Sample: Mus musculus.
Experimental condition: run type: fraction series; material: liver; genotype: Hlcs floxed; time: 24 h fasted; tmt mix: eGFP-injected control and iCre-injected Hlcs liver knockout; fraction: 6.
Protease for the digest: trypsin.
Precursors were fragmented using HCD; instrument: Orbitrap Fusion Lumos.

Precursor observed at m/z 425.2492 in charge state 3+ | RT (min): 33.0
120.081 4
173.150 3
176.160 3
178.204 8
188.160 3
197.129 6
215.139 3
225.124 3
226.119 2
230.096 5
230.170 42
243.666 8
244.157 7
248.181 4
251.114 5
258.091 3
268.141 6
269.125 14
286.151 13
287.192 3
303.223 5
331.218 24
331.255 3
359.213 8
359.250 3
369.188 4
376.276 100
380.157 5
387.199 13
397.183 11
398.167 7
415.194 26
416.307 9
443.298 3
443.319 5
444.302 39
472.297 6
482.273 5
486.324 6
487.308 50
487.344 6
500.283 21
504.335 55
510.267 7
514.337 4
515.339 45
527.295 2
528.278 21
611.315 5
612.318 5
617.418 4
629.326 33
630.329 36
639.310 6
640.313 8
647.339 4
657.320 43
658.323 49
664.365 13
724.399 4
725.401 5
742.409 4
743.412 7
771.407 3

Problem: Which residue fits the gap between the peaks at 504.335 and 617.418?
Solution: The gap comes to 113.083. The residue that fits is leucine or isoleucine (L/I), residue mass 113.084.

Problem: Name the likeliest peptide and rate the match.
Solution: ERELELQK(+229.16)
Reliability: almost certain, 99%

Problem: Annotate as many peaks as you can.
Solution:
  376.276 y1
  504.335 y2
  487.308 y2-NH3
  657.320 b5
  230.170 intact tag
  629.326 a5
  415.194 b3
  528.278 b4
  500.283 a4
  269.125 b2-NH3
  286.151 b2
  387.199 a3
  397.183 b3-H2O
  510.267 b4-H2O
  398.167 b3-NH3
  244.157 y2-NH3 2+
  486.324 y2-H2O
  639.310 b5-H2O
  268.141 b2-H2O
  617.418 y3
  359.250 y1-NH3

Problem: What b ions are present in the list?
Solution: b2, b3, b4 and b5.